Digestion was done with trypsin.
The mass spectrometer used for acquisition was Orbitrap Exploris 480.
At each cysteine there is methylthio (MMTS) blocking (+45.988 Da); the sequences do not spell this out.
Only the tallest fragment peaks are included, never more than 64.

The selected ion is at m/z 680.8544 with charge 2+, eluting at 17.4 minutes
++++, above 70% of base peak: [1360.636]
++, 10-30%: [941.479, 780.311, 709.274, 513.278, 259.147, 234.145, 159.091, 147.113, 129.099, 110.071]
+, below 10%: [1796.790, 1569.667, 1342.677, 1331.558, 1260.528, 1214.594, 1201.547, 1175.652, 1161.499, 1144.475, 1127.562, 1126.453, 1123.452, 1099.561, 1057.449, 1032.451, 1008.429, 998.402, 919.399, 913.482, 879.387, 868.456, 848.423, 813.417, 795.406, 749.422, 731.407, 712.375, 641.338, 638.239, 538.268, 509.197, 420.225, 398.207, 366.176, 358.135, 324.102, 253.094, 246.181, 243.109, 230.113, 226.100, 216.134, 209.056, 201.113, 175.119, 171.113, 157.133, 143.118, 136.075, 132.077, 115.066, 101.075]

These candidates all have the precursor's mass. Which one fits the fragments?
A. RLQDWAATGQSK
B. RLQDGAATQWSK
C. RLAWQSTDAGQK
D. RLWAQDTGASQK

RLQDGAATQWSK, candidate B.

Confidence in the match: 0.99
Annotated peaks: 147.113 (y1), 159.091 (immonium W), 216.134 (y2-H2O), 234.145 (y2), 398.207 (b8-H2O²⁺), 420.225 (y3), 513.278 (b4), 641.338 (b6), 712.375 (b7), 795.406 (b8-H2O), 813.417 (b8), 848.423 (y8), 913.482 (a9), 941.479 (b9), 1099.561 (a10), 1127.562 (b10), 1214.594 (b11)